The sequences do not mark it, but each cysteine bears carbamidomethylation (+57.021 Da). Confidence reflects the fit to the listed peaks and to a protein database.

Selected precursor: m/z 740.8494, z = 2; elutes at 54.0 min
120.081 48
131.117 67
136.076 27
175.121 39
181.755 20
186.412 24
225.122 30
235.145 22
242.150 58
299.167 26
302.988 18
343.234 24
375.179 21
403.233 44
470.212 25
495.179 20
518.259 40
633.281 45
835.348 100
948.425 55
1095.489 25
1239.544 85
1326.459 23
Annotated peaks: 120.081 [immonium F] | 175.121 [y1] | 225.122 [b2-NH3] | 242.150 [b2] | 299.167 [b3] | 403.233 [y3] | 518.259 [y4] | 633.281 [y5] | 835.348 [y7] | 948.425 [y8] | 1095.489 [y9] | 1239.544 [y11]
Interpretation: LQGSFISDDDVER
Est. probability: 0.99
Chemical formula: C62H97N17O25 | Theoretical neutral mass: 1479.6842 Da | Precursor mass error: +0.1 ppm | Matched intensity: 67% | From protein: DNA translocase FtsK (ftsK, P64166) | Residues: 659-671 | Species: Streptococcus pneumoniae | Order taken from the database: L1-Q2, S7-D8, V11-E12

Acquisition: organism=Streptococcus pneumoniae TIGR4. Recorded for this sample: strain: TIGR4; material: purified 70S ribosome; extract: in-gel trypsin digest, three gel slices. enzyme=trypsin. Measurements were performed with Q Exactive HF as the instrument.